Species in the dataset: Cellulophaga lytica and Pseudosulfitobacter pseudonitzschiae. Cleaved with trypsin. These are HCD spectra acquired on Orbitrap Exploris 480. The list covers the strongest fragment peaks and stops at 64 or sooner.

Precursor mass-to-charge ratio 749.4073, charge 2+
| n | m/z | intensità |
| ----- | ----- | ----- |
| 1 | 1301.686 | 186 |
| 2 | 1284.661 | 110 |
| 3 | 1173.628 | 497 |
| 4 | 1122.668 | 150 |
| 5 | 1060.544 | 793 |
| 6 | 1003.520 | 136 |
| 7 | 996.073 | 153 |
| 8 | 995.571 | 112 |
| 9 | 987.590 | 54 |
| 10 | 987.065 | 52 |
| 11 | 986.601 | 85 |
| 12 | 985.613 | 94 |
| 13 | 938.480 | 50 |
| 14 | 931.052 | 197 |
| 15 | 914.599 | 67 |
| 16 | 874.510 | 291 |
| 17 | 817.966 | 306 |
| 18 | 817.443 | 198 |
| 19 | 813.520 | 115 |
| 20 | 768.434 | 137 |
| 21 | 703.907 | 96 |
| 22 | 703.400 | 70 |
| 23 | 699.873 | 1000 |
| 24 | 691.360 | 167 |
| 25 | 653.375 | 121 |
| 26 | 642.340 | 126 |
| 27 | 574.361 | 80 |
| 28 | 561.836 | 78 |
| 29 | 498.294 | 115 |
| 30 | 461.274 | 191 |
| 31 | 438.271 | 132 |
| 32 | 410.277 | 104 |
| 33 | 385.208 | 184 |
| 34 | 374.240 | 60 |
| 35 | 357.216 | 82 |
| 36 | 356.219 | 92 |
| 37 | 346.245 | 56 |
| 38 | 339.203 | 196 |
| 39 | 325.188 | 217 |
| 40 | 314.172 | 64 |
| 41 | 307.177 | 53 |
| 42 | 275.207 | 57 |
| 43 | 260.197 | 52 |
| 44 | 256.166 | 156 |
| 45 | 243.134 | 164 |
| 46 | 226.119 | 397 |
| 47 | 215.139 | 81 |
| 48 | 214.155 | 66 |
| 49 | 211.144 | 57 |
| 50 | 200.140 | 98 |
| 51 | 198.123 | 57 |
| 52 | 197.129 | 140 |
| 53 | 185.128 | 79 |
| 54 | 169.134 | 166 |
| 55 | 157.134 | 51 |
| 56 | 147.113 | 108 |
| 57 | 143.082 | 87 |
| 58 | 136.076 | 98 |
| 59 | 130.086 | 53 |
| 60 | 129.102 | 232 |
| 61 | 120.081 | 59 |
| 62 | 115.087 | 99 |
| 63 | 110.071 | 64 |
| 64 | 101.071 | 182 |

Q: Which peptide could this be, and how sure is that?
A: VPQIGWNEISNLK - 99%

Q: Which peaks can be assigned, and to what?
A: y1 (147.113); y2 (260.197); y3 (374.240); y4 (461.274); y5 (574.361); y6 (703.400); y7 (817.443); y8 (1003.520); y9 (1060.544); y10 (1173.628); y11 (1301.686); y12^2 (699.873); b2 (197.129); b3 (325.188); b4 (438.271); y1-18 (129.102); y1-17 (130.086); y3-17 (357.216); y11-17 (1284.661); y11-18^2 (642.340); y12-17^2 (691.360); b3-18 (307.177); a2 (169.134); a4 (410.277); int PQ-28 (198.123); int EI-28 (215.139); int PQ (226.119); int EI (243.134); int PQI (339.203); imm Q (101.071)